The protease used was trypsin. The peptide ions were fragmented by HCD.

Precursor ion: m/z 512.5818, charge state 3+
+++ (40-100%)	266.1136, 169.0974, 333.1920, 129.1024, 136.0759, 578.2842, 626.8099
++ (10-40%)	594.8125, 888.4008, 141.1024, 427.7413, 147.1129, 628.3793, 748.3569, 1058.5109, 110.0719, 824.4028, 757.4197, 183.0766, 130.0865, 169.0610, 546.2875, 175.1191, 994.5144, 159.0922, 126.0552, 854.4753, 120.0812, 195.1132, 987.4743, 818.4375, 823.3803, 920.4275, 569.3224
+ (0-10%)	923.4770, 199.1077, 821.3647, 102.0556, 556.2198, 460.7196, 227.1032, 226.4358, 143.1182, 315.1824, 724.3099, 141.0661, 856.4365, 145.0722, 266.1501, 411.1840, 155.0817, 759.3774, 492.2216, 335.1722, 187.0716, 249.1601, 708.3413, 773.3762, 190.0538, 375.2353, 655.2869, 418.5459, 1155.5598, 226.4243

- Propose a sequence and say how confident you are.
  EGPPPAVDGM(ox)HVWK - confident

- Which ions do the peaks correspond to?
  * 102.06 = a1
* 110.07 = imm H
* 129.10 = y1-18
* 130.09 = y1-17
* 147.11 = y1
* 159.09 = imm W
* 169.06 = b2-18
* 187.07 = b2
* 266.11 = b3-18
* 266.15 = int PPA
* 315.18 = y2-18
* 333.19 = y2
* 546.29 = y10-64^2+
* 569.32 = y4
* 578.28 = y10^2+
* 594.81 = y11-64^2+
* 626.81 = y11^2+
* 773.38 = y6
* 824.40 = y7-64
* 888.40 = y7
* 923.48 = y8-64
* 987.47 = y8
* 994.51 = y9-64
* 1058.51 = y9
* 1155.56 = y10

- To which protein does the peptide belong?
  Prenylcysteine oxidase 1 (Pcyox1, Q9CQF9), residues 393 to 406.

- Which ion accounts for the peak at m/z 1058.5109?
  The identity of the m/z 1058.5109 peak is y9: the last 9 residues (AVDGMHVWK), charge 1+.

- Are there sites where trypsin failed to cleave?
  It has none.